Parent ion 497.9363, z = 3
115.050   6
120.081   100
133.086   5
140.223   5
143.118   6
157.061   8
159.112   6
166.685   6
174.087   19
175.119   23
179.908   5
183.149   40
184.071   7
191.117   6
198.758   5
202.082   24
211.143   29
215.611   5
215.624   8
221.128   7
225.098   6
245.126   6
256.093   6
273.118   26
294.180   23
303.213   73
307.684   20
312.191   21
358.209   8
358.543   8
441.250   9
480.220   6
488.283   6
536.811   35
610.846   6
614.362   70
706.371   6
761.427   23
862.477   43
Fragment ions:
- 120.081: imm(F)
- 174.087: a2
- 175.119: y1
- 183.149: int. PL-CO
- 184.071: b2-H2O
- 202.082: b2
- 211.143: int. PL
- 245.126: a3
- 256.093: b3-NH3
- 273.118: b3
- 294.180: int. PLT-H2O
- 303.213: y2
- 307.684: y5^2
- 312.191: int. PLT
- 358.209: int. FPL
- 488.283: y8^2
- 536.811: y9^2
- 614.362: y5
- 761.427: y6
- 862.477: y7
Candidate sequences:
1. NSAFPLTFPVDKR [0.99]
Chemical formula: C69H106N18O19
Error: -0.7 ppm
Protein match: Transmembrane protease serine 9 (TMPRSS9, A0A2B4SA38)
Protein's organism: Stylophora pistillata
Neutral mass: 1490.787 Da
Order not fixed by the main ion series: N1-S2, P9-D11

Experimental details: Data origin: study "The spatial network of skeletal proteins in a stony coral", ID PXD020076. Organism of origin: Stylophora pistillata. Sample conditions: material: skeleton (cleaned skeletal powder); treatment: BS3 cross-linking; extract: EDTA-soluble skeletal organic matrix. Cleavage enzyme: trypsin. Recorded on Q Exactive HF.